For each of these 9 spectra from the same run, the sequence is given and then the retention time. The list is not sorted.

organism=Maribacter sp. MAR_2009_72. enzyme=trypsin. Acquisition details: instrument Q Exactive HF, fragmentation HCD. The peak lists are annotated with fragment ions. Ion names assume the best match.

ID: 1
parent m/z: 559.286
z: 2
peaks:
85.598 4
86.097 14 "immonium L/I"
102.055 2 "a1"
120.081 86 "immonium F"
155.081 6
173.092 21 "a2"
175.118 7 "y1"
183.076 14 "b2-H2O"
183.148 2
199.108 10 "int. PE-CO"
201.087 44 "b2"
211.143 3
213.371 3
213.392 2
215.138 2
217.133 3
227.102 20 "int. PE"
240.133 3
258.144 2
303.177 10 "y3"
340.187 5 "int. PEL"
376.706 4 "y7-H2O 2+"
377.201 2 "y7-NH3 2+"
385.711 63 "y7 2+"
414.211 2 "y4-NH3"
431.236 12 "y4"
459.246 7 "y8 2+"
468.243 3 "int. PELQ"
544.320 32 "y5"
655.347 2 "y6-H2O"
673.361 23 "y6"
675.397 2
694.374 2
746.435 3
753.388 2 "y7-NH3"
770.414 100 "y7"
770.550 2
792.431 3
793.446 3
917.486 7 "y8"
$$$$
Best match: EAFPELQGAR
How sure: near certain, 99%
Retention time: 42.6 min

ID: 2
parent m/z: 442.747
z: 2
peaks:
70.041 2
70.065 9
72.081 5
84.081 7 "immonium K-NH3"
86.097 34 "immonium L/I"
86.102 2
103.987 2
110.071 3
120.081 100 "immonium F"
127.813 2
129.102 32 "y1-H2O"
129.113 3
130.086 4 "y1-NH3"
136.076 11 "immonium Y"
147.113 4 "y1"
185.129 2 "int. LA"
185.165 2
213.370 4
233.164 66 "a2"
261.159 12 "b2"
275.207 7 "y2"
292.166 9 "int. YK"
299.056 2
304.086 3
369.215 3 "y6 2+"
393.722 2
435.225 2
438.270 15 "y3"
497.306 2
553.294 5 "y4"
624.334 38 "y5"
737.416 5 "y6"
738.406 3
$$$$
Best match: FLADYKK
How sure: near certain, 99%
Retention time: 23.7 min

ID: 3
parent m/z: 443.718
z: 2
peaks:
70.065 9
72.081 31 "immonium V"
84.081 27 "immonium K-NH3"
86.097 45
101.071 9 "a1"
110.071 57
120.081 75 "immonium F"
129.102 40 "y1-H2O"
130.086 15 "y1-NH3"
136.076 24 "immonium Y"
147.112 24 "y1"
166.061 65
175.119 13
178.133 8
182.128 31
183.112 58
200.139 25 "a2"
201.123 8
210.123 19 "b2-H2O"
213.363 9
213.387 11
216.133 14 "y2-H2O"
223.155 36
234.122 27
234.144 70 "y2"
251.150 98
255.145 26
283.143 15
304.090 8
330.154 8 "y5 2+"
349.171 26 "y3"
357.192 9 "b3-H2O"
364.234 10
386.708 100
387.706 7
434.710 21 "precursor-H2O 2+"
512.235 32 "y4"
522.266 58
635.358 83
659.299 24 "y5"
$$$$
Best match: QVFYDSK
How sure: near certain, 99%
Retention time: 27.2 min

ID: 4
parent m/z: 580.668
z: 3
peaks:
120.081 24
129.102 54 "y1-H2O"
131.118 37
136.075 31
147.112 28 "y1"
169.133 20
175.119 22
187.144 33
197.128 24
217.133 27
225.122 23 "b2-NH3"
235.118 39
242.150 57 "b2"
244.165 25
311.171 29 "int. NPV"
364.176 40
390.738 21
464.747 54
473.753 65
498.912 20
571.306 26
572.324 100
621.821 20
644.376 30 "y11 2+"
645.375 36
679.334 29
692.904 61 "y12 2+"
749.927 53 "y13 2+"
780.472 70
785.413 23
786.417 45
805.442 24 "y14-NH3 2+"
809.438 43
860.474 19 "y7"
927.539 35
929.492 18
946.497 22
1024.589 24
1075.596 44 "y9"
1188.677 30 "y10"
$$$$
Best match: IQNPVISKEDLDKIK
How sure: near certain, 99%
Retention time: 39.2 min

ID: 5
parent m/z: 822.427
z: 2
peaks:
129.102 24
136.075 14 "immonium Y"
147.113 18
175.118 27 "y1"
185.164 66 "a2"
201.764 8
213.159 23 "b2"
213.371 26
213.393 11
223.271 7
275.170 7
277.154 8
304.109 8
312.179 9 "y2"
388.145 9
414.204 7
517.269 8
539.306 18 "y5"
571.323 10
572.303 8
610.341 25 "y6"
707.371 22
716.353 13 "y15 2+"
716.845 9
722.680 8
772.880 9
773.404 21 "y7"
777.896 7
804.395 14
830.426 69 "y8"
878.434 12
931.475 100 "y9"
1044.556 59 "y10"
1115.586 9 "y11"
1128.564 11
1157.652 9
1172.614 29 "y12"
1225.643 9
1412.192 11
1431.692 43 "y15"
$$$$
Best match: VIGSDGALTGYAGGLHR
How sure: near certain, 99%
Retention time: 42.4 min

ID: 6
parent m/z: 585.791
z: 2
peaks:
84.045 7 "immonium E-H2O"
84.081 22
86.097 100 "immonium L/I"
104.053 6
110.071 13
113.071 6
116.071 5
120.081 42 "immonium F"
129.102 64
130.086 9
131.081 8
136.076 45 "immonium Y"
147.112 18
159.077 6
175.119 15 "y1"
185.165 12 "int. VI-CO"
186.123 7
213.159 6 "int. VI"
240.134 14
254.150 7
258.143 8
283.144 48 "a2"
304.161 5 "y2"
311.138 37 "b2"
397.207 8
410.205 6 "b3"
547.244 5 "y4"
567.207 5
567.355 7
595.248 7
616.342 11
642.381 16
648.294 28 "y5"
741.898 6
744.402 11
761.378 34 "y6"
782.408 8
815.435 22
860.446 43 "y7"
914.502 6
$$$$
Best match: FYVITNEER
How sure: near certain, 99%
Retention time: 40.9 min

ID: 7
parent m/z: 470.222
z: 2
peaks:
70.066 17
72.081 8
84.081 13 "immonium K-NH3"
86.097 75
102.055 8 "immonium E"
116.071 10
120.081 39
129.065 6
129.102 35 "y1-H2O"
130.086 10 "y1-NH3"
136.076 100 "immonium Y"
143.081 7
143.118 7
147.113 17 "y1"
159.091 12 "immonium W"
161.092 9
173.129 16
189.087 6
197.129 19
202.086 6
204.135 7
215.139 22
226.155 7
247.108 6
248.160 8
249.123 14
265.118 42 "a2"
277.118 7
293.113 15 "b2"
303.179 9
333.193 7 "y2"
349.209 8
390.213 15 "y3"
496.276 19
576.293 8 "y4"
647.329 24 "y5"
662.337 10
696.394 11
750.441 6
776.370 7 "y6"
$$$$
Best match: YEAWGWK
How sure: near certain, 99%
Retention time: 48.1 min

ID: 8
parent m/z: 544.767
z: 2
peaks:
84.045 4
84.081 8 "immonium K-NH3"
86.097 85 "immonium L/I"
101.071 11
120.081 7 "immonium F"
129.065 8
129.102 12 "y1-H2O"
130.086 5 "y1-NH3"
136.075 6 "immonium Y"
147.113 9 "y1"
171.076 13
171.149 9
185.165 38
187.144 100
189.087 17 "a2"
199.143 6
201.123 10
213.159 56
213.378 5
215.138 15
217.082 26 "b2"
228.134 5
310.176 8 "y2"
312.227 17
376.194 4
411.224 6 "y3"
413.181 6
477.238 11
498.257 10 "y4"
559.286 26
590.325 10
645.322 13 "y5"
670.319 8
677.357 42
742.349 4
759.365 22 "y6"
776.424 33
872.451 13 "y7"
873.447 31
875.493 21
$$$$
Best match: TDINFSTYK
How sure: near certain, 99%
Likely co-fragmented peptide: VLVVSITSNR (2+, m/z 544.33): 213.159 is b2, 312.227 is b3, 376.194 is y3, 477.238 is y4, 590.325 is y5, 677.357 is y6, 776.424 is y7, 875.493 is y8
Retention time: 40.7 min

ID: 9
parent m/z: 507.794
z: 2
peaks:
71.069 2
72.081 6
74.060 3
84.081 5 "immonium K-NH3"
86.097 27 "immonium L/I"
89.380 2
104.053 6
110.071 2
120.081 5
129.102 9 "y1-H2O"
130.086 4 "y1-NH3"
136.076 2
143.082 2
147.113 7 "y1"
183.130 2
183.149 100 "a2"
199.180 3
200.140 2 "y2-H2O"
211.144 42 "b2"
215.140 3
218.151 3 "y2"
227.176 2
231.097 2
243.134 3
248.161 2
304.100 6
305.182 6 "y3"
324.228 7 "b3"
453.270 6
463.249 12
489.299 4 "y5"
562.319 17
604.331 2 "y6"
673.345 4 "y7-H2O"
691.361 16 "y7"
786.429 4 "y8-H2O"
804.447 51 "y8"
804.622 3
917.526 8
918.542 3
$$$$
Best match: LPLSDIASAK
How sure: near certain, 98%
Retention time: 84.6 min